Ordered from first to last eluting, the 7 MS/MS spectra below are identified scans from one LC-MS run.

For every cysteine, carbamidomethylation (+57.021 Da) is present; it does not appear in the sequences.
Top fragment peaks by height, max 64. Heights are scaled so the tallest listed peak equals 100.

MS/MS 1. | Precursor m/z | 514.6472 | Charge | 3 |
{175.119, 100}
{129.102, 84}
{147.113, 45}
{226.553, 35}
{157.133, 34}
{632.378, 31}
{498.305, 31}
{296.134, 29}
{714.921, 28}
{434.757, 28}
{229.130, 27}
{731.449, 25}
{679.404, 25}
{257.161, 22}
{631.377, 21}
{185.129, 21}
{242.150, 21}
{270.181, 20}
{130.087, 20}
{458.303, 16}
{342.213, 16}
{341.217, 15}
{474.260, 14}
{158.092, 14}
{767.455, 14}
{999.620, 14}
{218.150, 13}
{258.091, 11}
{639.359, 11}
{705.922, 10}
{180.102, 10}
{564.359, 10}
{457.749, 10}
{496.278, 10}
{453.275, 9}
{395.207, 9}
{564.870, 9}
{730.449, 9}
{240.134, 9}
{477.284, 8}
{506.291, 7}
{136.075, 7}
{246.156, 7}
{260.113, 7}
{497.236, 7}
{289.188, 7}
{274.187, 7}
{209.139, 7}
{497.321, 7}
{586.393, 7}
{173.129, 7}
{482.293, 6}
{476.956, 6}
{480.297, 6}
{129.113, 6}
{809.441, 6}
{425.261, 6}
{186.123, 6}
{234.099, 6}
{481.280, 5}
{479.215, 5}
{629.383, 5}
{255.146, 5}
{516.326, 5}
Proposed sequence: LATEKGKEVKPTLK, confident, 99%
Theoretical neutral mass: 1540.9188 Da
Share of listed intensity explained: 32%
Organism: Fervidobacterium pennivorans
Residues the ladder does not order: T3-E4, G6-V9, P11-L13
Matched peaks:
129.10 y1-H2O
130.09 y1-NH3
147.11 y1
157.13 a2
185.13 b2
453.28 y12 3+
458.30 y4
476.96 y13 3+
564.36 y10 2+
586.39 y5
679.40 y12 2+
705.92 y13-H2O 2+
714.92 y13 2+
999.62 y9

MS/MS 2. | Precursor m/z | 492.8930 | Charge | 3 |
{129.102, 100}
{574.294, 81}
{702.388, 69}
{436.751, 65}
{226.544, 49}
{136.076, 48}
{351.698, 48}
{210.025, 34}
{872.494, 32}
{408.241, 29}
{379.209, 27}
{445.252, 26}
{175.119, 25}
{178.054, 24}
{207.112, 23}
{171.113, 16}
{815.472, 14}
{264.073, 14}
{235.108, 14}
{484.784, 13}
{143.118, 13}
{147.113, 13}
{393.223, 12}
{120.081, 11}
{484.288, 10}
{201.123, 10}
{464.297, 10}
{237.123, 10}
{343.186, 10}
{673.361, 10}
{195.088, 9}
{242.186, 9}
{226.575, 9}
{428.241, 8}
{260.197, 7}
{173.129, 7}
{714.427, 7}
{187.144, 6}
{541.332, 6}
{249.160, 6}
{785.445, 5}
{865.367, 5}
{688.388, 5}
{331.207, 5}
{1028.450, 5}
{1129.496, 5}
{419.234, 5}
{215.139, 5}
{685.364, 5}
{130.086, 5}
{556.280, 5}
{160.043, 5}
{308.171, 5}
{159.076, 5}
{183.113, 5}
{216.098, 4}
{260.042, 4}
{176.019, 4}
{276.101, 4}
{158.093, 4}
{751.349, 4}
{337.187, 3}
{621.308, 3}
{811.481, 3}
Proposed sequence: AYITYDESYSHK, fairly confident, 90%
Theoretical neutral mass: 1475.6569 Da
Share of listed intensity explained: 21%
Organism: Fervidobacterium pennivorans
Residues the ladder does not order: A1-Y2, D6-E7, S8-H11
Matched peaks:
129.10 y1-H2O
130.09 y1-NH3
136.08 immonium Y
147.11 y1
207.11 a2
235.11 b2
621.31 y5
865.37 y7
1028.45 y8
1129.50 y9

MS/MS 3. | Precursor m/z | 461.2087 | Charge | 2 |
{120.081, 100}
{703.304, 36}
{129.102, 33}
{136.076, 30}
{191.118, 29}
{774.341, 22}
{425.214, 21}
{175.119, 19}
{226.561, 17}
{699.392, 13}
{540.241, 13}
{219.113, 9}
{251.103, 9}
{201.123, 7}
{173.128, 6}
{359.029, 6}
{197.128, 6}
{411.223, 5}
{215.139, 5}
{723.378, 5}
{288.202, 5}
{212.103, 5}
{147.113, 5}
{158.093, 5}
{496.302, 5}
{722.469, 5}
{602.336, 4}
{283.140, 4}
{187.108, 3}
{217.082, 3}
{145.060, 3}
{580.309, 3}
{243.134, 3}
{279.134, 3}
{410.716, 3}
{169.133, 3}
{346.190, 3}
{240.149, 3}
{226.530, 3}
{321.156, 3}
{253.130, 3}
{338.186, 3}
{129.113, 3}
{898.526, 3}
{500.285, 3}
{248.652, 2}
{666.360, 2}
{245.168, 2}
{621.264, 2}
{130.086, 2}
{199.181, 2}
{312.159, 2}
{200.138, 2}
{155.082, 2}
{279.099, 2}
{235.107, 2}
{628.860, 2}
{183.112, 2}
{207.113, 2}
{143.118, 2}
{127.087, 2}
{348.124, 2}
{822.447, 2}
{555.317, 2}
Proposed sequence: FAYDSYR, confident, 99%
Theoretical neutral mass: 920.4028 Da
Share of listed intensity explained: 59%
Organism: Fervidobacterium pennivorans
Residues the ladder does not order: none
Matched peaks:
120.08 immonium F
129.11 immonium R
136.08 immonium Y
158.09 y1-NH3
175.12 y1
191.12 a2
207.11 internal AY-CO
219.11 b2
235.11 internal AY
251.10 internal SY
279.10 internal YD
321.16 y2-NH3
338.19 y2
425.21 y3
540.24 y4
703.30 y5
774.34 y6

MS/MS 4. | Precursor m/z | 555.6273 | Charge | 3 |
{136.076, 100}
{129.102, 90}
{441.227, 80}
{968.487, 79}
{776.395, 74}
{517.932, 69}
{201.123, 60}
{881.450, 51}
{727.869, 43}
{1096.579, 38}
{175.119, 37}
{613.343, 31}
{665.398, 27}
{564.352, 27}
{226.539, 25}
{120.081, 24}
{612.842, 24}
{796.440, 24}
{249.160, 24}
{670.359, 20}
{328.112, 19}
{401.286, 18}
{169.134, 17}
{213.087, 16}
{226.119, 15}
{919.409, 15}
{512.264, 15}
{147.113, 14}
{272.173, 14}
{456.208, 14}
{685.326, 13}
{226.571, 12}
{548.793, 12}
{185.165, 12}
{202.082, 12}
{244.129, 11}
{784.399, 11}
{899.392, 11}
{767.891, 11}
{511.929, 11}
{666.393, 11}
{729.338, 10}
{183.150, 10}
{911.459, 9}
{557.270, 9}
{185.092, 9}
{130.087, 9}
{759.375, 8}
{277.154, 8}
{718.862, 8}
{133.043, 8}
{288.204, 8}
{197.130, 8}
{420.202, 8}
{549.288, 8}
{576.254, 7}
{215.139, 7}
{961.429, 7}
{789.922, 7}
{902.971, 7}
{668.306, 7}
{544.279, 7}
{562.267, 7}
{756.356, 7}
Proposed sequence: IPDDKKGDMTYILR, confident, 99%
Theoretical neutral mass: 1663.8603 Da
Share of listed intensity explained: 54%
Organism: Fervidobacterium pennivorans
Residues the ladder does not order: none
Matched peaks:
136.08 immonium Y
175.12 y1
183.15 a2
185.09 internal PD-CO
213.09 internal PD
244.13 internal DK
249.16 internal YI-CO
277.15 internal YI
288.20 y2
328.11 internal PDD
401.29 y3
456.21 internal PDDK
517.93 y13 3+
548.79 y9 2+
564.35 y4
612.84 y10 2+
613.34 y10 2+ 13C
665.40 y5
670.36 y11 2+
718.86 y12-H2O 2+
727.87 y12 2+
767.89 y13-NH3 2+
776.40 y13 2+
796.44 y6
911.46 y7
968.49 y8
1096.58 y9

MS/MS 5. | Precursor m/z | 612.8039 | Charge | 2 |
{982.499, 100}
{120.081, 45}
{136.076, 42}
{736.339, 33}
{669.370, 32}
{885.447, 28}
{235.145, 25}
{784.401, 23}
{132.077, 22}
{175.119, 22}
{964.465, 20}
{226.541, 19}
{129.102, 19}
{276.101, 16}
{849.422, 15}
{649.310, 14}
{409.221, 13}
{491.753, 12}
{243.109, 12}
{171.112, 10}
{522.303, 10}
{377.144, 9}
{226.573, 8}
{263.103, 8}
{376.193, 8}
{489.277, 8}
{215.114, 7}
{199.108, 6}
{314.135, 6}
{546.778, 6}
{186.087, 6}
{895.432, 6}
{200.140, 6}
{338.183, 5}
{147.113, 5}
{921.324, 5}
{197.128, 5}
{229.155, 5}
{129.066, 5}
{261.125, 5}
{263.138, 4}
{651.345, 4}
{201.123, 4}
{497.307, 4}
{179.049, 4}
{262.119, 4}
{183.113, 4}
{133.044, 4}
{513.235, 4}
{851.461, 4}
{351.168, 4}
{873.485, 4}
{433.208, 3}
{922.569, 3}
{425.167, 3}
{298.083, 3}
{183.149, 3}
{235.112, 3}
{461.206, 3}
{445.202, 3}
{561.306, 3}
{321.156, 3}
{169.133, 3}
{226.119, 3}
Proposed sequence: GGQPTDFLAYR, confident, 99%
Theoretical neutral mass: 1223.5935 Da
Share of listed intensity explained: 55%
Organism: Fervidobacterium pennivorans
Residues the ladder does not order: G1-Q3
Matched peaks:
120.08 immonium F
136.08 immonium Y
171.11 internal PT-CO
175.12 y1
186.09 internal GQ
199.11 internal PT
215.11 a3
226.12 internal QP
243.11 b3
263.10 internal DF
314.14 internal PTD
321.16 y2-NH3
338.18 y2
409.22 y3
461.21 internal PTDF
491.75 y8 2+
522.30 y4
546.78 y9-H2O 2+
669.37 y5
784.40 y6
885.45 y7
982.50 y8

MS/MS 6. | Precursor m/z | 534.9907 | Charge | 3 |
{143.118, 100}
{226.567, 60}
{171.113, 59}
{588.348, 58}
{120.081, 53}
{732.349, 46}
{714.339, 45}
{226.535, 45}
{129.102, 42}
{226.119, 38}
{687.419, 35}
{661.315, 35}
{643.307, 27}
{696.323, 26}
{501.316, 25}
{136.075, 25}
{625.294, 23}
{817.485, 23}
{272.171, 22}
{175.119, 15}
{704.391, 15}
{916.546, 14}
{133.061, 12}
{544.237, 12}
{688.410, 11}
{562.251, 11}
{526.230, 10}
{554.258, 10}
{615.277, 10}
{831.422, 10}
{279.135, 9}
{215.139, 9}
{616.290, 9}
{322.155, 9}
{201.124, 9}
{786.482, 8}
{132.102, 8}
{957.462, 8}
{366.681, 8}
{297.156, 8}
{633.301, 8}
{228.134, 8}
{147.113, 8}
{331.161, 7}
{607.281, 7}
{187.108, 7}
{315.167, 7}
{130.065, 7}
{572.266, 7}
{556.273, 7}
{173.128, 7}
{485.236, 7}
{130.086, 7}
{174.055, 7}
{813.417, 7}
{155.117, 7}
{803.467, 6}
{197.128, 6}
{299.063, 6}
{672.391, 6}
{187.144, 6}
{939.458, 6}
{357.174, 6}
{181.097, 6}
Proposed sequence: LAKEVYLVVSGIGVR, fairly confident, 90%
Theoretical neutral mass: 1601.9505 Da
Share of listed intensity explained: 19%
Organism: Fervidobacterium pennivorans
Residues the ladder does not order: L1-Y6, G11-V14
Matched peaks:
136.08 immonium Y
175.12 y1
501.32 y5
588.35 y6
687.42 y7
704.39 b6
786.48 y8
817.49 b7
916.55 b8

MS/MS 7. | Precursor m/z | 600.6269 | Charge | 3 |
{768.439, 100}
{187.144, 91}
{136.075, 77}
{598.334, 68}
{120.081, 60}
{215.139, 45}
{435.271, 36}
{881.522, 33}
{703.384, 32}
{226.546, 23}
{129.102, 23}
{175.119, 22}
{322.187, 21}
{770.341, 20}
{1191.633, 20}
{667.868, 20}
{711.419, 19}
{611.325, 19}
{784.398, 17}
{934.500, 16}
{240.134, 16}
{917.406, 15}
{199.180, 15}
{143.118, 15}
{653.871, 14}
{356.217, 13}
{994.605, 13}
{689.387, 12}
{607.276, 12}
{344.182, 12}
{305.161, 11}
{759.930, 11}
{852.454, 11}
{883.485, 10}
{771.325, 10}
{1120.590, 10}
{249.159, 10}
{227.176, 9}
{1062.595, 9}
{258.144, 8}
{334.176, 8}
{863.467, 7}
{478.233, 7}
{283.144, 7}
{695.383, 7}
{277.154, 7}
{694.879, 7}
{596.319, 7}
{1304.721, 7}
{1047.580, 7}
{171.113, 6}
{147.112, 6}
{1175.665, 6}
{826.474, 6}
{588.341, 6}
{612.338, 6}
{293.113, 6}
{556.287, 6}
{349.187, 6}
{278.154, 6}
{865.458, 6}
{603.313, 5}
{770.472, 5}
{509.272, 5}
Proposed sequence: IGHTFIDVFYEEAMK, confident, 99%
Theoretical neutral mass: 1798.8600 Da
Share of listed intensity explained: 24%
Organism: Fervidobacterium pennivorans
Residues the ladder does not order: I1-G2, H3-F5, I6-D7
Matched peaks:
120.08 immonium F
129.10 y1-H2O
136.08 immonium Y
143.12 a2
147.11 y1
171.11 b2
278.15 y2
349.19 y3
478.23 y4
556.29 b5
607.28 y5
770.34 y6
784.40 b7
865.46 b8-H2O
917.41 y7

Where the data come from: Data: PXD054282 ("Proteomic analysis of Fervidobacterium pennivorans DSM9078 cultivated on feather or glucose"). The sample is from Fervidobacterium pennivorans DSM 9078. Proteins were proteolysed with trypsin. MS/MS acquired on Orbitrap Exploris 480.